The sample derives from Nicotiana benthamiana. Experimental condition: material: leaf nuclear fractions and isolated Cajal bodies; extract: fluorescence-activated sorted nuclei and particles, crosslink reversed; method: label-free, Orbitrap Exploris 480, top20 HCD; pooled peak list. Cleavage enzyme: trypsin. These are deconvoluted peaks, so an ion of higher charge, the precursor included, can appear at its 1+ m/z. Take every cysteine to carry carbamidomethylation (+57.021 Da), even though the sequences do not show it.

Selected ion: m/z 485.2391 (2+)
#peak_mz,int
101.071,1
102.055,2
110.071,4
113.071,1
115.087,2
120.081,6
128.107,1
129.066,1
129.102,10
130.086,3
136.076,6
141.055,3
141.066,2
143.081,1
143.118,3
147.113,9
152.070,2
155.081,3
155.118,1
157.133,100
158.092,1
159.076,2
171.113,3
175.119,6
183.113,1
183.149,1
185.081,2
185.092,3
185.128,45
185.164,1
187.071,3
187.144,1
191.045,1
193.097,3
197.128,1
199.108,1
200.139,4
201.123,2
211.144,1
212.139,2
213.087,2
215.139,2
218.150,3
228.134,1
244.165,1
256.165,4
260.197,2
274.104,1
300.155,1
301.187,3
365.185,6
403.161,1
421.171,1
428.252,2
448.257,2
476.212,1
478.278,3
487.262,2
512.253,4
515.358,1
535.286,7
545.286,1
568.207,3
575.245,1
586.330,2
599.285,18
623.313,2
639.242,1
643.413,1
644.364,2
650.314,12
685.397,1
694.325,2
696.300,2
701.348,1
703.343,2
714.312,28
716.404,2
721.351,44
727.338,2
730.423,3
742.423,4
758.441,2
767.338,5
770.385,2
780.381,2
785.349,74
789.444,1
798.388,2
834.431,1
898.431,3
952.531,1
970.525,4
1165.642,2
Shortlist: {"ALADSFM[Oxidation]AK": "99%"}
Molecular formula: C42H68N10O14S | Intensity explained: 75% | Observed mass: 968.464 Da | Order not fixed by the main ion series: none
Fragment assignments: 157.133 -> a2; 785.349 -> y7; 185.128 -> b2; 721.351 -> y7-CH4SO; 714.312 -> y6; 599.285 -> y5; 650.314 -> y6-CH4SO; 129.102 -> y1-H2O; 147.113 -> y1; 535.286 -> y5-CH4SO; 120.081 -> imm(F); 365.185 -> y3; 767.338 -> y7-H2O; 200.139 -> y2-H2O; 512.253 -> y4; 256.165 -> b3; 130.086 -> y1-NH3; 218.150 -> y2; 187.071 -> internal AD; 898.431 -> y8; 301.187 -> y3-CH4SO; 201.123 -> y2-NH3; 696.300 -> y6-H2O; 448.257 -> y4-CH4SO; 159.076 -> internal AD-CO; 421.171 -> internal ADSF; 274.104 -> internal ADS; 834.431 -> y8-CH4SO; 300.155 -> internal LAD